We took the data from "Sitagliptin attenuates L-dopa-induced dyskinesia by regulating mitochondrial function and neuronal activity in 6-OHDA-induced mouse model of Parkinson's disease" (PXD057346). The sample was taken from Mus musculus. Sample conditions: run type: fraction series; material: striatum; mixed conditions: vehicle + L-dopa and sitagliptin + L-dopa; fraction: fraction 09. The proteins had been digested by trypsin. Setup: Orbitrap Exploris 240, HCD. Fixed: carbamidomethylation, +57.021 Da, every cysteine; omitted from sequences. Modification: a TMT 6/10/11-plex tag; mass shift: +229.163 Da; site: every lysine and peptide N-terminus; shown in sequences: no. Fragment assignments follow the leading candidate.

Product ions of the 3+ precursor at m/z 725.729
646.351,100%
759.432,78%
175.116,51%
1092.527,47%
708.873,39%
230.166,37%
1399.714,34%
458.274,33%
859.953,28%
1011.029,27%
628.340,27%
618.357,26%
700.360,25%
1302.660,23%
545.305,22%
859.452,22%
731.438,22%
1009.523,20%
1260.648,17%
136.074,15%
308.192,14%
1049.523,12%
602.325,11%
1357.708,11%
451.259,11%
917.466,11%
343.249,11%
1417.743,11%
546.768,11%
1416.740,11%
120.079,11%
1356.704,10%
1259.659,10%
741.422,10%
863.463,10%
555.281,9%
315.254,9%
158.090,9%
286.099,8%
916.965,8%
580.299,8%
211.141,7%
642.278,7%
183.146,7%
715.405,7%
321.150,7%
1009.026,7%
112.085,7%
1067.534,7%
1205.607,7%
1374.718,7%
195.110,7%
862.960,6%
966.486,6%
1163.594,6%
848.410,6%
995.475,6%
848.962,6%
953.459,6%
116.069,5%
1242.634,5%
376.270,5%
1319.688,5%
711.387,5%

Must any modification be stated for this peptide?
No, none to report.

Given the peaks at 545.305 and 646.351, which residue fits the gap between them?
For a gap of 101.046, the match is threonine (T), with residue mass 101.048.

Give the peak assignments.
{"y1 +R": 175.116, "y3 +IY": 451.259, "y4 +E": 580.299, "y8++": 555.281, "y10 +PL": 1319.688, "y11 +P": 1416.740, "y11++": 708.873, "y14++ +STI": 859.452, "y15++ +D": 916.965, "b1 +L": 343.249, "b2 +D": 458.274, "b3 +S": 545.305, "b4 +T": 646.351, "b5 +I": 759.432, "b13++": 862.960, "y1-NH3": 158.090, "y2-NH3": 321.150, "y6-NH3": 848.410, "y7-NH3": 995.475, "y8-NH3": 1092.527, "y8-NH3++": 546.768, "y9-NH3": 1205.607, "y10-NH3": 1302.660, "y11-NH3": 1399.714, "y11-NH3++": 700.360, "b4-H2O": 628.340, "b5-H2O": 741.422, "a1": 315.254, "a4": 618.357, "a5": 731.438, "internal IP-CO": 183.146, "internal PP": 195.110, "internal IP": 211.141, "internal IPP": 308.192, "imm(R-NH3)": 112.085, "imm(F)": 120.079, "imm(Y)": 136.074, "intact tag": 230.166, "y14++ 13C": 859.953, "b13++ 13C": 863.463, "y15++ 13C": 917.466, "y11 13C": 1417.743}

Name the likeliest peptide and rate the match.
LDSTIPPLPFREEIYR (99%)

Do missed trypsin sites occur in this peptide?
Count: 1. Location: after R11.

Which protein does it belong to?
Fatty-acid amide hydrolase 1 (Faah, O08914), residues 305 to 320.

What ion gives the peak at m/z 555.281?
The identity of the m/z 555.281 peak is y8++: the last 8 residues (PFREEIYR), charge 2+.